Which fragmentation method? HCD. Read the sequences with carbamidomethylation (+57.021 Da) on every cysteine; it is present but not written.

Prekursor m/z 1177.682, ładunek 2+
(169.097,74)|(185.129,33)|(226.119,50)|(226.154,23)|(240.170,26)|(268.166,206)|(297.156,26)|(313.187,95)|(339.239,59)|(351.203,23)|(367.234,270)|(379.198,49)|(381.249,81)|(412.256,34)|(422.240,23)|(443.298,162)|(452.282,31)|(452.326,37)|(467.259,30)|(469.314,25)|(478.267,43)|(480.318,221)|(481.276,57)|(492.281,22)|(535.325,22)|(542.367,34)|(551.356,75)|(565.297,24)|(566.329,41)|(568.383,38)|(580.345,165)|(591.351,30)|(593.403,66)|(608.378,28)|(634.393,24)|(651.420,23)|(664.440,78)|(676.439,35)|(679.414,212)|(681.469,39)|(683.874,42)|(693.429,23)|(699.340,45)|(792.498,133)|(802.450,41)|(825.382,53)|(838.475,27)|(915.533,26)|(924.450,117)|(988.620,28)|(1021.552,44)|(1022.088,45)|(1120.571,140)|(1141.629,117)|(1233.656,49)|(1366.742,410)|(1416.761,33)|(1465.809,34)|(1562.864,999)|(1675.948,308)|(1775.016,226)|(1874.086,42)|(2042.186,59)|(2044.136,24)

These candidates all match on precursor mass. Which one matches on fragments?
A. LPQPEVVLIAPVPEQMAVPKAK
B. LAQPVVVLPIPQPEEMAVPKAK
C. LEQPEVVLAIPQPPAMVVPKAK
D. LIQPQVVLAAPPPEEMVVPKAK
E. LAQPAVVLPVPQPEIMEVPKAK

E (LAQPAVVLPVPQPEIMEVPKAK). Totals of matched b and y ions: 3 for A, 6 for B, 2 for C, 8 for D and 21 for E.

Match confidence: 0.99
Identified fragments: 169.097 (PA internal) | 185.129 (b2) | 226.119 (QP internal) | 226.154 (PK internal) | 268.166 (PAV internal) | 297.156 (AQP internal) | 313.187 (b3) | 367.234 (PAVV internal) | 422.240 (PVPQ internal) | 443.298 (y4) | 480.318 (PAVVL internal) | 481.276 (b5) | 542.367 (y5) | 565.297 (PQPEI internal) | 580.345 (b6) | 651.420 (a7) | 679.414 (b7) | 683.874 (y12++) | 699.340 (PEIMEV internal) | 792.498 (b8) | 802.450 (y7) | 838.475 (y15++) | 915.533 (y8) | 988.620 (b10) | 1141.629 (y10) | 1366.742 (y12) | 1465.809 (y13) | 1562.864 (y14) | 1675.948 (y15) | 1775.016 (y16) | 1874.086 (y17) | 2042.186 (y19)